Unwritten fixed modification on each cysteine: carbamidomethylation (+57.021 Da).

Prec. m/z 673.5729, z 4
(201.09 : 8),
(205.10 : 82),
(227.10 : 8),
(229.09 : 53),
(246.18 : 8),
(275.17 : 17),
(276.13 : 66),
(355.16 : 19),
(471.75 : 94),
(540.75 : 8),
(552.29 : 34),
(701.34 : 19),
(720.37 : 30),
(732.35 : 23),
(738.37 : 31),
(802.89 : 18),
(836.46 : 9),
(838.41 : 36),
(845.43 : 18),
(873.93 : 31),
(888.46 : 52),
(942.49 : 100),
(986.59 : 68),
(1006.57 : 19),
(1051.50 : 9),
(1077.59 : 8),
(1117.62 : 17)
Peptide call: GFAVDTPEQAAEACDKIGGNEWVVK
Confidence in the match: 90%
PTMs: only the fixed ones
Elemental formula: C117H179N31O40S
Monoisotopic mass: 2690.2646 Da
Mass error: -0.8 ppm
Matched intensity: 45%
Bonds covered: 8 of 24
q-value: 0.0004
From protein: Succinate--CoA ligase [ADP-forming] subunit beta (sucC, Q88FB2)
Position in protein: 22-46
Taxon: Pseudomonas putida
Order not fixed by the main ion series: G1-F2, V4-Q9, A13-I17, G18-V23, V24-K25
What each peak is:
b2+: 205.10
int(GGN): 229.09
y2+: 246.18
b3+: 276.13
int(PEQ): 355.16
y13++: 738.37
y14++: 802.89
y15++: 838.41
y16++: 873.93
y8+: 888.46

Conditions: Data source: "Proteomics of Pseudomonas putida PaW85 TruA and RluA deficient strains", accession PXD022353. The sample analysed here came from Pseudomonas putida KT2440. Recorded for this sample: strain: PaW85 (KT2440 isogenic); material: whole cells; genotype: rluA deletion; medium: M9 glucose + casamino acids; time: mid-log phase. The digestion used trypsin. These spectra were measured on LTQ Orbitrap XL.